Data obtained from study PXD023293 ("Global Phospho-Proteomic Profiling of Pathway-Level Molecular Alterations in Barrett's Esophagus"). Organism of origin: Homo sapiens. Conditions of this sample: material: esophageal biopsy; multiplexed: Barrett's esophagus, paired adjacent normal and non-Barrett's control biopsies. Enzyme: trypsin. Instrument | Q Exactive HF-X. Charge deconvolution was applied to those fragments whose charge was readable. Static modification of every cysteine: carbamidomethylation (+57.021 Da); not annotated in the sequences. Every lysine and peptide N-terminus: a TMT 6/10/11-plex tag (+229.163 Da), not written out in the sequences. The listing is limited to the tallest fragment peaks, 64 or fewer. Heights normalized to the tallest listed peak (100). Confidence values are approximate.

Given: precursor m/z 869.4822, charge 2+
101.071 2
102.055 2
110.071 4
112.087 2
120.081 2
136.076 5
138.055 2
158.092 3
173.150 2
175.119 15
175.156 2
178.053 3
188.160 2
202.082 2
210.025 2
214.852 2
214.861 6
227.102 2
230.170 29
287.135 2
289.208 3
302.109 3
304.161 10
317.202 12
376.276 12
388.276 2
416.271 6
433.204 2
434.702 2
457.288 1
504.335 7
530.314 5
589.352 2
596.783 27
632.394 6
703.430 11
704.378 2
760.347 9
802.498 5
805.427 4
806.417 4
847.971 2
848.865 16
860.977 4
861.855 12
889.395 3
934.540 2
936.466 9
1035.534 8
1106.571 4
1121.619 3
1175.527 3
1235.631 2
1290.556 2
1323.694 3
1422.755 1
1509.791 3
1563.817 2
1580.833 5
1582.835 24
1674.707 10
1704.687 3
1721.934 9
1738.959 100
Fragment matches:
y1 +K 376.28
y2 +Q 504.34
y3 +Q 632.39
y4 +A 703.43
y5 +V 802.50
y8 +STM 1121.62
b1 +S 317.20
b2 +V 416.27
b3 +N 530.31
b5 +SS 704.38
b6 +T 805.43
b7 +M 936.47
b8 +V 1035.53
b9 +A 1106.57
a1 289.21
a2 388.28
p-NH3++ 860.98
immonium Q 101.07
intact tag 230.17
Best candidate: SVNSSTMVAQQK (99%)
Modified residues: only the fixed ones
Molecular formula: C67[13C]8H130N18[15N]2O24S
Theoretical neutral mass: 1736.9497 Da
Cleavages seen: 11 of 11
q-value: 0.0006
Organism: Homo sapiens
Precursor neutral mass: 1736.950 Da
Order not shown by the fragments: none